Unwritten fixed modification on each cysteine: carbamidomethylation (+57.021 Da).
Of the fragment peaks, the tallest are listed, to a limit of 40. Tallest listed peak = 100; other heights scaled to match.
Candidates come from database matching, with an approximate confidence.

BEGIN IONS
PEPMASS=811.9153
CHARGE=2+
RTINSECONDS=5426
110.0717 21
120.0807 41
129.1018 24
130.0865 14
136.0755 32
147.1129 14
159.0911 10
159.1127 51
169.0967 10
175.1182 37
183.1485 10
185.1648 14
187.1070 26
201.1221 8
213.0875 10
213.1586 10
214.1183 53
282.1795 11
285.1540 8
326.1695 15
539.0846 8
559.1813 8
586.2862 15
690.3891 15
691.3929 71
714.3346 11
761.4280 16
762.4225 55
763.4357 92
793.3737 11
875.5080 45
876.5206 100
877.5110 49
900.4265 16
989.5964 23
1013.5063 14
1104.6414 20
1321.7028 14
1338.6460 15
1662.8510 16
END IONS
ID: VNAPDLLWQFYEK, probability 0.99
PTMs: none
Chemical formula: C78H111N17O21
Precursor error: +1.2 ppm
Explained intensity: 26%
From protein: Nuclear pore complex protein Nup154 isoform X1 (LOC412721, A0A7M7IN56)
Organism: Apis mellifera
Residues the ladder does not order: V1-N2, P4-L6, F10-E12
Explained peaks:
  120.0807 immonium F
  129.1018 y1-H2O
  130.0865 y1-NH3
  136.0755 immonium Y
  147.1129 y1
  159.0911 immonium W
  214.1183 b2
  285.1540 b3
  326.1695 PDL internal
  586.2862 y4
  714.3346 y5
  900.4265 y6
  1013.5063 y7

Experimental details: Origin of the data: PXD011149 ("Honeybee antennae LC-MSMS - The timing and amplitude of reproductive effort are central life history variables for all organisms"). The analysed material came from Apis mellifera. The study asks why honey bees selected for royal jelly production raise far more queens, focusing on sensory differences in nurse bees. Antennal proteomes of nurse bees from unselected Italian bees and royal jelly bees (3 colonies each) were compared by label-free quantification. Proteins were subjected to digestion with trypsin. Acquisition instrument: Q Exactive.